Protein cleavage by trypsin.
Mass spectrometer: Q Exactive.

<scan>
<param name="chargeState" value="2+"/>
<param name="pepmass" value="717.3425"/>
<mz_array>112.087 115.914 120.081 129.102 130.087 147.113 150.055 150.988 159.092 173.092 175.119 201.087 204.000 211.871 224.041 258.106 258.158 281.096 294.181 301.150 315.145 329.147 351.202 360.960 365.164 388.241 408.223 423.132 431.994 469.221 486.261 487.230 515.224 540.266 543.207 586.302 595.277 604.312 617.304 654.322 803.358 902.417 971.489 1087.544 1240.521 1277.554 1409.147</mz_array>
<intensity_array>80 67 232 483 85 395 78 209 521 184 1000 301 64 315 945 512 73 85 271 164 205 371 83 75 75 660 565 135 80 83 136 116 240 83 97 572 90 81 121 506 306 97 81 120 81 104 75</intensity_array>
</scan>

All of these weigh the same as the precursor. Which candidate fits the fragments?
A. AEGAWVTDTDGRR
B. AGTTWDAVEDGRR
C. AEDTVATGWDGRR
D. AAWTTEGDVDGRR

A (AEGAWVTDTDGRR). Per candidate, the matched b and y ions number 8 for A, 2 for B, 4 for C and 2 for D.

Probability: 0.99
Peak annotations:
mz,ion
175.12,y1
388.24,y3
586.30,y5-H2O
159.09,immonium W
258.11,b3
329.15,b4
803.36,y7-NH3
201.09,b2
515.22,b5
315.15,GAW internal
173.09,a2
301.15,a4
617.30,y11++
1087.54,y9-H2O
487.23,a5
902.42,y8-NH3
604.31,y5
112.09,immonium R-NH3